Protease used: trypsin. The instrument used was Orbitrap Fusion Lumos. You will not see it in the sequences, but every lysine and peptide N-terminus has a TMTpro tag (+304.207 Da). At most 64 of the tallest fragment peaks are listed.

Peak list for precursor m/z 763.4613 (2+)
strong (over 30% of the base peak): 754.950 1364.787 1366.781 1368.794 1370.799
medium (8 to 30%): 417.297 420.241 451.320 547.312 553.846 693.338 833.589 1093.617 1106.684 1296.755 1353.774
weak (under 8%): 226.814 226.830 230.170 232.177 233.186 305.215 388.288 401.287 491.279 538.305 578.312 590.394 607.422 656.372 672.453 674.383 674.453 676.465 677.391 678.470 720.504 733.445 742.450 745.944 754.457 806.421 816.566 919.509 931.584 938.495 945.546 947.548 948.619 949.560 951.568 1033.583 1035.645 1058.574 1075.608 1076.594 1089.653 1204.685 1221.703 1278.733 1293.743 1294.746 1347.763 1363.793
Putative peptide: DASDLLRK
ID confidence: almost certain
Other contenders: nothing close
Modified residues: only the fixed ones | Formula: C54[13C]14H118N14[15N]4O20 | Monoisotopic mass: 1524.9121 Da | Backbone bonds with an ion: 7 of 7 | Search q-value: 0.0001 | Residues whose order the peaks leave open: none
Peak labels: 451.320 -> y1 | 607.422 -> y2 | 720.504 -> y3 | 833.589 -> y4 | 417.297 -> y4++ | 948.619 -> y5 | 1035.645 -> y6 | 1106.684 -> y7 | 553.846 -> y7++ | 420.241 -> b1 | 491.279 -> b2 | 578.312 -> b3 | 693.338 -> b4 | 806.421 -> b5 | 919.509 -> b6 | 1075.608 -> b7 | 538.305 -> b7++ | 590.394 -> y2-NH3 | 816.566 -> y4-NH3 | 931.584 -> y5-NH3 | 1089.653 -> y7-NH3 | 1058.574 -> b7-NH3 | 754.457 -> p-H2O++ | 754.950 -> p-NH3++ | 305.215 -> intact tag